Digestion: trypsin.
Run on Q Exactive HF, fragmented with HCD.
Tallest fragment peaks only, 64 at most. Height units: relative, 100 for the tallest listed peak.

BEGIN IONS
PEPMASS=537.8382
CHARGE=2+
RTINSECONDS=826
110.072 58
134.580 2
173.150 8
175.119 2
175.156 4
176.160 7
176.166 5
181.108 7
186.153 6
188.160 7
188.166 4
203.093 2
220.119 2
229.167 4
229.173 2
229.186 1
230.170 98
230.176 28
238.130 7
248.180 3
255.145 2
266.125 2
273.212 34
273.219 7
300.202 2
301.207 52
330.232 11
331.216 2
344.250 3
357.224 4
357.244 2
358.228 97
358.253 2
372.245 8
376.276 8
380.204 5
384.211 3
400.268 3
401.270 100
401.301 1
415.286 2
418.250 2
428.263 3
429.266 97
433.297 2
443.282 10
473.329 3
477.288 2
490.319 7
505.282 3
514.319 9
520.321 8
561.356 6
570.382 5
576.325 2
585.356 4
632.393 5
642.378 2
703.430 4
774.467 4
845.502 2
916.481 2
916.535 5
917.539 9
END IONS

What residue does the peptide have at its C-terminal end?
Residue: lysine (K).

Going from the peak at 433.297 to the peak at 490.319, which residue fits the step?
Between the peaks lies a gap of 57.022, matching glycine (G), for which the residue mass is 57.021.

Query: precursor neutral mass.
Evaluating 2 × (m/z − 1.00728) gives 1073.662 Da.

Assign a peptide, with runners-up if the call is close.
(+229.16)-AAAAAGGK(+229.16)
Estimated probability: 0.99
Close rivals: none close

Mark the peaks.
intact tag = 230.170 | a1 = 273.212 | b1 = 301.207 | a2 = 344.250 | b2 = 372.245 | y1 = 376.276 | a3 = 415.286 | y2 = 433.297 | b3 = 443.282 | y3 = 490.319 | b4 = 514.319 | y4 = 561.356 | b5 = 585.356 | y5 = 632.393 | b6 = 642.378 | y6 = 703.430 | y7 = 774.467

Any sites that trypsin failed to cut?
Missed sites: 0.

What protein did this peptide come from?
Activator of basal transcription 1 (ABT1, Q9ULW3), residues 90 to 97.

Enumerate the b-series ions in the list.
b1, b2, b3, b4, b5 and b6.

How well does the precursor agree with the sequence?
m/z (calc) = 537.8372; error = +1.8 ppm.